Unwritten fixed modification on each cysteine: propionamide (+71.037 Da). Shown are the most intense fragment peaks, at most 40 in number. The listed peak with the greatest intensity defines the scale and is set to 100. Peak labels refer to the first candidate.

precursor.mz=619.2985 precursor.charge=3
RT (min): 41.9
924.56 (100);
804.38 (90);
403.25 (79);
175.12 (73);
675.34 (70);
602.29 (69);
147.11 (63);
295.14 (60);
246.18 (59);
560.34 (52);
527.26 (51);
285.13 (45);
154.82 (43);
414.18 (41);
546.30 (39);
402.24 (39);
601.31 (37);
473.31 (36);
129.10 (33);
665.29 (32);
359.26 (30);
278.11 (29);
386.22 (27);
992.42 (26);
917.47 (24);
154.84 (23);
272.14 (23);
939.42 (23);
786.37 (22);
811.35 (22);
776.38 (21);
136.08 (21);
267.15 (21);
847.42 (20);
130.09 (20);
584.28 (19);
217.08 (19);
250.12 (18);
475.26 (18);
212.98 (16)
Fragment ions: 175.12 [y1+ +R] | 475.26 [y4+ +NSV] | 546.30 [y5+ +A] | 675.34 [y6+ +E] | 804.38 [y7+ +E] | 917.47 [y8+ +L] | 217.08 [b2+ +ES] | 811.35 [b7+] | 939.42 [b8+ +Q] | 786.37 [y7-H2O+] | 665.29 [b6-H2O+]
Ranked matches: {"ESSHLEQQLEEANSVR": "very high, 99%"}
PTMs: none; Chemical formula: C75H122N24O31; Calculated monoisotopic mass: 1854.8708 Da; Explained intensity: 28%; Precursor neutral mass: 1854.874 Da

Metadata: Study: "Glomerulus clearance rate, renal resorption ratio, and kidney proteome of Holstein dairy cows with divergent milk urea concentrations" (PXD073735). Sample: Bos taurus. Sample details: strain: German Holstein; material: kidney cortex and medulla; medium: total mixed ration, 15% crude protein. Cleavage enzyme: trypsin. The mass spectrometer was Q Exactive HF.